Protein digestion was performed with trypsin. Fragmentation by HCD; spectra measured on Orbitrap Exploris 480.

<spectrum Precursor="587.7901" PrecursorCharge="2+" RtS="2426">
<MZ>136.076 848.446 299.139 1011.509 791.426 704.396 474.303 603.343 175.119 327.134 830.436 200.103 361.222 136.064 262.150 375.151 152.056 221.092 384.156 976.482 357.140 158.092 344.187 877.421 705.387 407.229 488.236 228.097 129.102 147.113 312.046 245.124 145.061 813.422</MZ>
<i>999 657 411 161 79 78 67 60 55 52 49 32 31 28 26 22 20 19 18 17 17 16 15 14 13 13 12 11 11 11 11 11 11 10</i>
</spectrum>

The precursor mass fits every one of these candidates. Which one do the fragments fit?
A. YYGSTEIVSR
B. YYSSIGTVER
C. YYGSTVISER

A, which is YYGSTEIVSR.

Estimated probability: 0.99
Fragment matches: 136.076 is immonium Y | 145.061 is int(GS) | 158.092 is y1-NH3 | 175.119 is y1 | 221.092 is int(YG) | 245.124 is y2-NH3 | 262.150 is y2 | 299.139 is a2 | 327.134 is b2 | 361.222 is y3 | 375.151 is int(GSTE) | 384.156 is b3 | 474.303 is y4 | 603.343 is y5 | 704.396 is y6 | 791.426 is y7 | 830.436 is y8-H2O | 848.446 is y8 | 1011.509 is y9